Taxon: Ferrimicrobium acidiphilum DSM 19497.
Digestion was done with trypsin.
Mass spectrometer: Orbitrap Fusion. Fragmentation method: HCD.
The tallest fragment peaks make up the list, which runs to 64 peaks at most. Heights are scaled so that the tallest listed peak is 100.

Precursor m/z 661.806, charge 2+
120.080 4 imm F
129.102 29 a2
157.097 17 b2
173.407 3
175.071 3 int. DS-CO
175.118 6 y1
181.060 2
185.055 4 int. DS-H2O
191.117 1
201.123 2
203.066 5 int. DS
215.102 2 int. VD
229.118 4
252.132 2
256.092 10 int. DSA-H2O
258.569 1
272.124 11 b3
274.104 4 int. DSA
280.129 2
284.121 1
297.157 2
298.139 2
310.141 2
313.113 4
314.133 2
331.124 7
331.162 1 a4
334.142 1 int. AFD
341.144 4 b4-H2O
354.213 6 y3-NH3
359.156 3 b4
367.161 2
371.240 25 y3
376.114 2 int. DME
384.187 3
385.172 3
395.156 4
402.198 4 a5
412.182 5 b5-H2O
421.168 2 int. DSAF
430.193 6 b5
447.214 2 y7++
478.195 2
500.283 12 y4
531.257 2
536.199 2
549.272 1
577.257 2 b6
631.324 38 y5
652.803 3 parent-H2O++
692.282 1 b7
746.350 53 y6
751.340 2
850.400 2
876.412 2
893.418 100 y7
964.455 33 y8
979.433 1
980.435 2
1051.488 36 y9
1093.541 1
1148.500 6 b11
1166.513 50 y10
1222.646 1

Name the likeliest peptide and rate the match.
{"GVDSAFDMEPVR": 0.99}

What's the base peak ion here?
The signal at m/z 893.418 corresponds to y7, namely the last 7 residues (FDMEPVR), charge 1+.

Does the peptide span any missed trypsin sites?
No missed sites.

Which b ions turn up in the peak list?
b2, b3, b4, b5, b6, b7 and b11.